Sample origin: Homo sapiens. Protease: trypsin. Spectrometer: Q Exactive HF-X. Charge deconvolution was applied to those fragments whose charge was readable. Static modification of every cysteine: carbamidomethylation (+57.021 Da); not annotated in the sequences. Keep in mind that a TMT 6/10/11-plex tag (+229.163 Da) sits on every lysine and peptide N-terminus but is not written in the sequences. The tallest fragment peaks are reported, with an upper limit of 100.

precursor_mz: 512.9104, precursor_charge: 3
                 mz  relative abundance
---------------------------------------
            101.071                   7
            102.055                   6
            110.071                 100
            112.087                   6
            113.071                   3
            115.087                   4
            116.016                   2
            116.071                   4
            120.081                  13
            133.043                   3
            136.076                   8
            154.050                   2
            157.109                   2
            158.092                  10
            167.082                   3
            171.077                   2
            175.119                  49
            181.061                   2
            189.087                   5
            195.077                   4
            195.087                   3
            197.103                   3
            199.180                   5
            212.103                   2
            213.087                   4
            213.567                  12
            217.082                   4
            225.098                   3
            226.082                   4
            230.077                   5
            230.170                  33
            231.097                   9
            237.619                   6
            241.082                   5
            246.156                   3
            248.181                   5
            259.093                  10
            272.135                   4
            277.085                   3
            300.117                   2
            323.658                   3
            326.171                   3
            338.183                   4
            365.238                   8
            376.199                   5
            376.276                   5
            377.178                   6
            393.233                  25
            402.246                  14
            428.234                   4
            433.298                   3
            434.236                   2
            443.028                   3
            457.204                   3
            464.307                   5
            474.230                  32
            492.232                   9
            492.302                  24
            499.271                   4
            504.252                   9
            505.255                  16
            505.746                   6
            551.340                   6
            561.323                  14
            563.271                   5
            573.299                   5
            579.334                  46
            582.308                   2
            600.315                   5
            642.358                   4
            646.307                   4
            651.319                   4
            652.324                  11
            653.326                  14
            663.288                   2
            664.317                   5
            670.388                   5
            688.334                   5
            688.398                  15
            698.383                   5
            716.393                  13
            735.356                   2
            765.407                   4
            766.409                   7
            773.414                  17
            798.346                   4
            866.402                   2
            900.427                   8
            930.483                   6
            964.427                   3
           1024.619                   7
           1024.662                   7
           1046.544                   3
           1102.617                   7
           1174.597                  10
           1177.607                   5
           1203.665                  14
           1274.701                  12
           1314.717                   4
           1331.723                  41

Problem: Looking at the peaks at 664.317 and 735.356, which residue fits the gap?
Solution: The step is 71.039; alanine (A) has residue mass 71.037 and matches it.

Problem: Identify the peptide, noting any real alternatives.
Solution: {"M[Oxidation]DATANDVPSDR": 0.99}

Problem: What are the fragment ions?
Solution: 175.119 = y1, 377.178 = y3, 474.230 = y4, 237.619 = y4++, 573.299 = y5, 492.232 = b2, 563.271 = b3, 664.317 = b4, 735.356 = b5, 964.427 = b7, 157.109 = y1-H2O, 158.092 = y1-NH3, 272.135 = y2-H2O, 457.204 = y4-NH3, 428.234 = b2-CH4SO, 499.271 = b3-CH4SO, 600.315 = b4-CH4SO, 646.307 = b4-H2O, 900.427 = b7-CH4SO, 112.087 = immonium R-NH3, 230.170 = tag ion